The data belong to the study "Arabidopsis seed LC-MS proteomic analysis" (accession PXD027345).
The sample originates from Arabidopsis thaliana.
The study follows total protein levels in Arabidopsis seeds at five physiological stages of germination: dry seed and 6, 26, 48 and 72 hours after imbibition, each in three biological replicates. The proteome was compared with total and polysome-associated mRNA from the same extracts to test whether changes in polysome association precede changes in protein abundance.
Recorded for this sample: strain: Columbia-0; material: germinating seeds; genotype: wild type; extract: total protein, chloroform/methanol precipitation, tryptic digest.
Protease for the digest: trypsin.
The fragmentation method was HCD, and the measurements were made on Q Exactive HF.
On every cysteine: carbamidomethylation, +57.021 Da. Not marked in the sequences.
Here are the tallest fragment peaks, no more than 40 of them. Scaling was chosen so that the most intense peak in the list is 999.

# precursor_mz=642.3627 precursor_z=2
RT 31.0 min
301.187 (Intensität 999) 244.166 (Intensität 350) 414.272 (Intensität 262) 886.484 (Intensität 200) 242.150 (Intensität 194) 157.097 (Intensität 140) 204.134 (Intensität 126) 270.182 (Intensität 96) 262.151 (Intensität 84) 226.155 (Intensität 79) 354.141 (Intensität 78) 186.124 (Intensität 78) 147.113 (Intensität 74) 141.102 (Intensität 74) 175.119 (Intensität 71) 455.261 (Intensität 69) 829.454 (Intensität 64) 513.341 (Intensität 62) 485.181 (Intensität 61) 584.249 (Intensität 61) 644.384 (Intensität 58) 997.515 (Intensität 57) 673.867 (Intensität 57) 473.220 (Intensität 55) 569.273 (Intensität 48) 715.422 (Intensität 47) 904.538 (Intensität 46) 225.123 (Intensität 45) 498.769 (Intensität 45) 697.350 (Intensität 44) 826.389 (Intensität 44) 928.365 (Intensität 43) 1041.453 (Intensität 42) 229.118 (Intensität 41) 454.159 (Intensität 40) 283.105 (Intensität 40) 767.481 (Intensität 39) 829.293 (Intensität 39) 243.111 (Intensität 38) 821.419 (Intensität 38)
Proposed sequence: unknown
Precursor neutral mass: 1282.711 Da